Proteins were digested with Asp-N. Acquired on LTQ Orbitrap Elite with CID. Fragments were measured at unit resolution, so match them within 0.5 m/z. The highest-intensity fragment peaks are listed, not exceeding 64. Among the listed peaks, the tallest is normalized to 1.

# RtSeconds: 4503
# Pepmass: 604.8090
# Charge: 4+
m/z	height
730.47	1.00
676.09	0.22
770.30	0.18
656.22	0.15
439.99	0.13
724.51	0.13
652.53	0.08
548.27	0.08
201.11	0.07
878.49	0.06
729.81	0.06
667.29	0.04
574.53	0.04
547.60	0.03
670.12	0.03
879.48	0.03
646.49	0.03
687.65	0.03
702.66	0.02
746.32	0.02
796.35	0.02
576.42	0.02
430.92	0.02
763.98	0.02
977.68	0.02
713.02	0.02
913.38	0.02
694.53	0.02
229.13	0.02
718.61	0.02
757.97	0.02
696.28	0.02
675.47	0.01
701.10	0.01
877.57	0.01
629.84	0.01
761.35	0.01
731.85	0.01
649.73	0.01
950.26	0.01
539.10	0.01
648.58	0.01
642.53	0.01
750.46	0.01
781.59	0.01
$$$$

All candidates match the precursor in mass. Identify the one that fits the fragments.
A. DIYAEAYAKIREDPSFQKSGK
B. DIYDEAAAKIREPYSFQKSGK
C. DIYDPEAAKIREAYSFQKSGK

A = DIYAEAYAKIREDPSFQKSGK. The number of matched b and y ions is 15 for A, 8 for B and 8 for C.

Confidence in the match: very strong
Peak identities:
ion	m/z
y19+++	730.47
y18+++	676.09
b13++	770.30
y8++	439.99
y19-NH3+++ or y19-H2O+++	724.51
a2	201.11
y8	878.49
y14++	796.35